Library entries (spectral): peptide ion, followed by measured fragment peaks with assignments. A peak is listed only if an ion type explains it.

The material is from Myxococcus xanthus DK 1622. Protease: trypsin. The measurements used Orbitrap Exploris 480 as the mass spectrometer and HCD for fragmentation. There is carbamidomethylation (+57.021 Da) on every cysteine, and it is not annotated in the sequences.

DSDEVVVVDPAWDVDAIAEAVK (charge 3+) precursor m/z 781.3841
284.1243 34 <int(DPA)>
300.0826 16 <b3-H2O>
317.2183 15 <y3>
318.0926 11 <b3>
332.1072 11 <int(SDE)>
344.1476 21 <int(DEV)>
355.1753 11 <int(PAW)>
429.1232 19 <b4-H2O>
447.1371 73 <b4>
470.2072 21 <int(DPAW)>
517.3008 30 <y5>
518.2100 16 <a5>
546.2046 69 <b5>
645.2720 73 <b6>
684.2989 21 <int(PAWDVD)>
692.8572 61 <y13++>
701.4266 44 <y7>
744.3431 47 <b7>
750.3835 15 <y14++>
816.4431 100 <y8>
843.4219 18 <b8>
915.5162 53 <y9>
1030.5413 82 <y10>
1216.6228 56 <y11>
1384.7130 32 <y13>
1499.7335 17 <y14>
Estimated confidence: very high

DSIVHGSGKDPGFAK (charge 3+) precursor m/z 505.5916
260.1507 14 <y5++>
298.1395 23 <b3-H2O>
302.1517 6 <int(PGF)>
316.1503 11 <b3>
350.2188 8 <int(IVH)>
373.1884 10 <int(PGFA)>
400.5432 5 <y12+++>
400.8783 6 <y12+++ iso1>
422.2402 8 <y4>
438.2387 10 <y13+++>
467.2483 17 <y14+++>
467.5797 20 <y14+++ iso1>
482.2476 14 <y10++>
489.7402 6 <b10-H2O++>
498.7393 20 <b10++>
499.5881 17 <prec-H2O+++>
519.2929 100 <y5>
550.7783 66 <y11++>
600.3115 61 <y12++>
634.3189 13 <y6>
656.8525 25 <y13++>
963.4896 21 <y10>
Estimated confidence: very high

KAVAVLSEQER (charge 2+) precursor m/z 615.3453
299.2104 28 <b3>
370.2496 12 <b4>
441.3189 14 <a5>
469.3176 32 <b5>
542.3034 21 <y10-H2O++>
582.4073 16 <b6>
606.8378 35 <prec-NH3++>
648.2939 58 <y5>
761.3743 83 <y6>
860.4432 56 <y7>
931.4886 100 <y8>
1030.5602 82 <y9>
1101.5933 64 <y10>
Estimated confidence: very high

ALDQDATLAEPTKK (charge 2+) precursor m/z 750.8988
300.1554 38 <b3>
327.2004 27 <int(PTK)>
359.1176 20 <int(DQD)>
455.2924 10 <y4-H2O>
473.3075 100 <y4>
543.2365 25 <b5>
592.3100 15 <y11-H2O++>
592.8155 16 <y11-NH3++>
601.3172 23 <y11++>
658.8410 71 <y12++>
673.3920 62 <y6>
706.3643 12 <y13-H2O++>
741.8869 42 <prec-H2O++>
786.4583 38 <y7>
887.5203 66 <y8>
899.4453 12 <b9>
958.5571 75 <y9>
1073.5872 76 <y10>
1201.6222 27 <y11>
1316.6639 48 <y12>
Estimated confidence: very high